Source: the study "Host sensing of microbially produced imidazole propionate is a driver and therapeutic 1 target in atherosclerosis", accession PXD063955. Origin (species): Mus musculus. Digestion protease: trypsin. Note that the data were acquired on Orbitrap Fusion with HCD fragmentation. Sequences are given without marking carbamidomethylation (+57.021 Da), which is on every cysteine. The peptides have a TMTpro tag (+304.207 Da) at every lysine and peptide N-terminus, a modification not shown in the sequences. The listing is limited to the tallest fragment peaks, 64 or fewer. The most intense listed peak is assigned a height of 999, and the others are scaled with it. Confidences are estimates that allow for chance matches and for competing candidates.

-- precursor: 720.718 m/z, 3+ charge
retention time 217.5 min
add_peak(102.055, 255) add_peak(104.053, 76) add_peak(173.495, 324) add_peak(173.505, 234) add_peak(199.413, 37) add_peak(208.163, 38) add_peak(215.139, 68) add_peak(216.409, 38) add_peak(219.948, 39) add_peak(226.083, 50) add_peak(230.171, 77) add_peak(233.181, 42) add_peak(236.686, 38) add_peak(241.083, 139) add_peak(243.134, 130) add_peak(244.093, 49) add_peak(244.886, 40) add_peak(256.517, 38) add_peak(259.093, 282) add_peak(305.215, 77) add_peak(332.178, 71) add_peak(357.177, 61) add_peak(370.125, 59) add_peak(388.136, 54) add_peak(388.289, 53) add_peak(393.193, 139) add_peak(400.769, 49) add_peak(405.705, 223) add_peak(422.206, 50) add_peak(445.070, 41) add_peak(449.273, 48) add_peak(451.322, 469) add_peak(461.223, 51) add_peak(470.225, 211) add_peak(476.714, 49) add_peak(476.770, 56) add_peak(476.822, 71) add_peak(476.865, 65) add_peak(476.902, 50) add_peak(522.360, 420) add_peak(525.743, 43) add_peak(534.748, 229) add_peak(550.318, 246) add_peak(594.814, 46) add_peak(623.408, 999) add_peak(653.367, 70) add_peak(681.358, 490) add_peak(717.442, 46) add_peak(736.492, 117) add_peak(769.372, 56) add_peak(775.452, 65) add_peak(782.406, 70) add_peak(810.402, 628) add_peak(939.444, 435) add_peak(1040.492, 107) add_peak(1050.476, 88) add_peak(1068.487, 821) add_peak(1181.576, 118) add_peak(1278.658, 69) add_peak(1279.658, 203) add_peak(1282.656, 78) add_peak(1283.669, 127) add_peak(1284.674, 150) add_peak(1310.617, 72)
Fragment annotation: 451.322: y(1)+, 522.360: y(2)+, 623.408: y(3)+, 736.492: y(4)+, 449.273: b(2)+, 550.318: b(3)+, 681.358: b(4)+, 810.402: b(5)+, 939.444: b(6)+, 1068.487: b(7)+, 1181.576: b(8)+, 1310.617: b(9)+, 1050.476: b(7)-H2O+, 653.367: a(4)+, 782.406: a(5)+, 1040.492: a(7)+, 215.139: int IT, 226.083: int EN-H2O, 241.083: int EE-H2O, 243.134: int EL, 244.093: int EN, 259.093: int EE, 357.177: int LEN, 370.125: int EEE-H2O, 388.136: int EEE, 102.055: immonium E, 104.053: immonium M, 305.215: intact tag
Candidates:
1) GSTMEEELENITAK [99%]
Modifications: only the fixed ones | Molecular formula: C79[13C]14H156N18[15N]4O33S | Monoisotopic mass: 2159.1277 Da | Cleavages seen: 12 of 13 | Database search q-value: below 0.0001 | Protein: Cytosolic phospholipase A2 (Pla2g4a, P47713) | Organism: Mus musculus | Order not shown by the fragments: G1-S2